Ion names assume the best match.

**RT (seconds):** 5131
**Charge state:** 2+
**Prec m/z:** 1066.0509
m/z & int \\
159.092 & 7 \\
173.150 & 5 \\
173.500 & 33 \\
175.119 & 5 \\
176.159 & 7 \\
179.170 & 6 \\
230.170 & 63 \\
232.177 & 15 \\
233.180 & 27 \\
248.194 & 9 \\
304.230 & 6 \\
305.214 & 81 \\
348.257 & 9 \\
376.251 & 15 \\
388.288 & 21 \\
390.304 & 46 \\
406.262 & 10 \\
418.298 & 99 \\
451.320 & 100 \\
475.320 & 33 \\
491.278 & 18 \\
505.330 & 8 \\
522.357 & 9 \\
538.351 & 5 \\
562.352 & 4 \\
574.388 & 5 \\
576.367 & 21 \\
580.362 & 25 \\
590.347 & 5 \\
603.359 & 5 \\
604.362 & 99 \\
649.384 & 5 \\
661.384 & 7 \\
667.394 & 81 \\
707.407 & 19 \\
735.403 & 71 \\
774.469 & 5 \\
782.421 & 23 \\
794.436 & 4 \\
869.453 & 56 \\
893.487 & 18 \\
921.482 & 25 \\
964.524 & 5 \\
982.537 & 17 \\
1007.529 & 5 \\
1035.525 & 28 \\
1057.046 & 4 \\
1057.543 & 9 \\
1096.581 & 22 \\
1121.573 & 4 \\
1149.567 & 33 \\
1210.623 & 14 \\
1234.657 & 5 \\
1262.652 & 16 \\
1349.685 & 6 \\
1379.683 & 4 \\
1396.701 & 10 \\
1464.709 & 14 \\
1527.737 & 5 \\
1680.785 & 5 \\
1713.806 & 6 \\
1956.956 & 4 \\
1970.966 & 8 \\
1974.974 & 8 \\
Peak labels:
mz,ion
451.32,y1
580.36,y2
667.39,y3
782.42,y4
869.45,y5
982.54,y6
1096.58,y7
1210.62,y8
1396.70,y9
1527.74,y10
1713.81,y12
418.30,b1
475.32,b2
604.36,b3
735.40,b4
921.48,b5
1035.53,b6
1149.57,b7
1262.65,b8
1349.69,b9
1464.71,b10
1680.79,b12
562.35,y2-H2O
649.38,y3-H2O
964.52,y6-H2O
1379.68,y9-NH3
390.30,a1
576.37,a3
707.41,a4
893.49,a5
1007.53,a6
1121.57,a7
1234.66,a8
1057.05,prec-H2O^2
1057.54,prec-NH3^2
159.09,Imm-W
305.21,whole tag
Assignment: [TMTpro]-LGEMWNNLSDSEK[TMTpro], near certain
PTMs: a TMTpro tag on the N-terminus and a TMTpro tag on K13
Chemical formula: C80[13C]14H149N19[15N]4O30S
Theoretical neutral mass: 2130.0913 Da
Mass error: -1.9 ppm
Precursor neutral mass: 2130.087 Da

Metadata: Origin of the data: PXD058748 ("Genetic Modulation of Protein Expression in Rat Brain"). Organism(s): Rattus norvegicus. Experimental condition: material: whole brain. Enzyme used for proteolysis: trypsin. For these measurements the instrument was Orbitrap Fusion and fragmentation was done by HCD.